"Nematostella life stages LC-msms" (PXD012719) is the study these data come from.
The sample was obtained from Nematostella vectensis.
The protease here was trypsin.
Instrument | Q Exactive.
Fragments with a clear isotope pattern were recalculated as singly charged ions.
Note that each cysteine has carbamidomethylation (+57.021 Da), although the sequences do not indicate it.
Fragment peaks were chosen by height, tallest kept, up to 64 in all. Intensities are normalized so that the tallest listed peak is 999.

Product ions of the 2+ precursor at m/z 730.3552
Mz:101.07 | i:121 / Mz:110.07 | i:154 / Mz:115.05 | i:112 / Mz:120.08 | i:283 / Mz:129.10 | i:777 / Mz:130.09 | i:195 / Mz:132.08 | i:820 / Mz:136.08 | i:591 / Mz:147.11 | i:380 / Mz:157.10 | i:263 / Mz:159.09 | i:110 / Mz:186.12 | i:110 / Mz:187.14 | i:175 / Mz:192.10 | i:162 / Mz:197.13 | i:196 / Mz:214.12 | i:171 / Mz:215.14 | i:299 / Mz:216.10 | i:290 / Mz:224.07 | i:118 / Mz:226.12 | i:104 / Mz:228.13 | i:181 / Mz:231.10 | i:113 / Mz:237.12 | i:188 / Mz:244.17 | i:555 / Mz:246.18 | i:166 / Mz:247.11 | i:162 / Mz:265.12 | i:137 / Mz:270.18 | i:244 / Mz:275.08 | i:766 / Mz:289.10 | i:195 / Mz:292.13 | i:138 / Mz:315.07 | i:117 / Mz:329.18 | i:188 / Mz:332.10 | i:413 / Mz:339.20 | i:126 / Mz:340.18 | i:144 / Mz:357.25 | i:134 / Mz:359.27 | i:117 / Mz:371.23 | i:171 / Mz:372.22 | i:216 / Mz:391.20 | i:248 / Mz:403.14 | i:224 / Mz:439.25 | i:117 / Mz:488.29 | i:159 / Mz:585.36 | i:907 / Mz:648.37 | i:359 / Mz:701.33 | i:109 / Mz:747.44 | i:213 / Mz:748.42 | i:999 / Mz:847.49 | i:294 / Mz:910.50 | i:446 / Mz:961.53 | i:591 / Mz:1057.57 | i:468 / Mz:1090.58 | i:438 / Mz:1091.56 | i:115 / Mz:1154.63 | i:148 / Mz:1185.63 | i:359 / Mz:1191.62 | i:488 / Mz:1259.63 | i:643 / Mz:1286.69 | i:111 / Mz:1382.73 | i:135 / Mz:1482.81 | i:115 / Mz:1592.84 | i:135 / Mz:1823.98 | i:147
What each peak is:
147.11  y1
244.17  y2
357.25  y3
648.37  y5
747.44  y6
910.50  y7
1057.57  y8
1185.63  y10
275.08  b2
332.10  b3
403.14  b4
129.10  y1-H2O
130.09  y1-NH3
315.07  b3-NH3
289.10  CGA internal
339.20  QLP internal
391.20  VYQ internal
101.07  imm Q
120.08  imm F
136.08  imm Y
First choice: NCGAFYVYQLPK, 0.99
Error: -0.5 ppm | Cleavages seen: 9 of 11 | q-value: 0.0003 | Observed mass: 1458.696 Da | Order not fixed by the main ion series: N1-C2, Y8-Q9